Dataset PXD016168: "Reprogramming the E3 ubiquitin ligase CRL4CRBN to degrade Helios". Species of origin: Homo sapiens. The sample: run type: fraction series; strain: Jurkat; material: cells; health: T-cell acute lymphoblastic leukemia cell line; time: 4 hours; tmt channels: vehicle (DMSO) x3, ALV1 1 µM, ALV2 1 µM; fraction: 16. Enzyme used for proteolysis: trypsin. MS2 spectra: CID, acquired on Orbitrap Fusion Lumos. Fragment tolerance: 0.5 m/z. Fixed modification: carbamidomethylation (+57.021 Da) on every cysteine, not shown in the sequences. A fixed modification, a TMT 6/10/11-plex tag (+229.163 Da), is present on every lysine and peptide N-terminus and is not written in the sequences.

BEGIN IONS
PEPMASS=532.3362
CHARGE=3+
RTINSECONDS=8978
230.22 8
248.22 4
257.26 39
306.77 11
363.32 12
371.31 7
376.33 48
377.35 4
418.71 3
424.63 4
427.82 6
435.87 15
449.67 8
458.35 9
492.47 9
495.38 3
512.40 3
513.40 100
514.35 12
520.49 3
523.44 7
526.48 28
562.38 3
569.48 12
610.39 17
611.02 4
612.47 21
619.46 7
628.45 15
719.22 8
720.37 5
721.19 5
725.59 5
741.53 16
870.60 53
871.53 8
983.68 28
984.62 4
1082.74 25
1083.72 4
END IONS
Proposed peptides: {"LDIGLELVHK": "99%"}
PTMs: only the fixed ones | Chemical formula: C68[13C]8H129N15[15N]2O19 | Monoisotopic mass: 1593.9860 Da | Precursor error: +0.5 ppm | Share of listed intensity explained: 88% | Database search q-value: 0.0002 | Source protein: Tudor and KH domain-containing protein (TDRKH, Q9Y2W6) | Protein positions: 480-489 | Taxon: Homo sapiens | Measured neutral mass: 1593.987 Da | Residues whose order the peaks leave open: L1-D2, I3-G4
Fragment annotation: 376.33: y1+, 513.40: y2+, 257.26: y2++, 612.47: y3+, 306.77: y3++, 725.59: y4+, 363.32: y4++, 427.82: y5++, 569.48: y8++, 458.35: b2+, 628.45: b4+, 741.53: b5+, 371.31: b5++, 870.60: b6+, 435.87: b6++, 983.68: b7+, 492.47: b7++, 1082.74: b8+, 495.38: y2-H2O+, 610.39: b9++ or b4-H2O+, 526.48: p-H2O+++, 377.35: y1+ iso1, 514.35: y2+ iso1, 871.53: b6+ iso1, 984.62: b7+ iso1, 1083.72: b8+ iso1